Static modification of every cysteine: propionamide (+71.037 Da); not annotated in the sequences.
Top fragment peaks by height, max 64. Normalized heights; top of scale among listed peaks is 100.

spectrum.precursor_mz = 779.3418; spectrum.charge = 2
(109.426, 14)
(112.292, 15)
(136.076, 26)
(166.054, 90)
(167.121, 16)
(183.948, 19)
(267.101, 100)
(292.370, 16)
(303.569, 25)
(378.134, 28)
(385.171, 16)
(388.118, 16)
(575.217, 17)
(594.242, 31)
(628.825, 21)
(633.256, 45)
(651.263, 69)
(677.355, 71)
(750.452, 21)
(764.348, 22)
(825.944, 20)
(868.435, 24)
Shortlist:
1. AAVEM[Oxidation]EFLGPTETM[Oxidation]	90%
Modifications: oxidation on M5 and oxidation on M14
Elemental formula: C66H104N14O25S2
Monoisotopic mass: 1556.6738 Da
Precursor mass error: -3.1 ppm
Share of listed intensity explained: 56%
Bonds covered: 5 of 13
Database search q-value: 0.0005
Protein's organism: Bos taurus
Order not fixed by the main ion series: A1-F7, P10-E12
Fragment annotation: y(1) = 166.054, y(2) = 267.101, y(3)-H2O = 378.134, int(GPTE) = 385.171, y(5) = 594.242, y(6)-H2O = 633.256, y(6) = 651.263, y(7) = 764.348

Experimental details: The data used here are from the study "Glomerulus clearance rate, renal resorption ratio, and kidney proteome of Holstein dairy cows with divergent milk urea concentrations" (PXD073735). Source organism: Bos taurus. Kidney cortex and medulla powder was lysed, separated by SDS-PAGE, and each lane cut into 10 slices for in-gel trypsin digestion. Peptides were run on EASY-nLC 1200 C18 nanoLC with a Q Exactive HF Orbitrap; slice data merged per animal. Sample details: strain: German Holstein; material: kidney cortex and medulla; medium: total mixed ration, 15% crude protein. Protease for the digest: trypsin. The mass spectrometer was Q Exactive HF.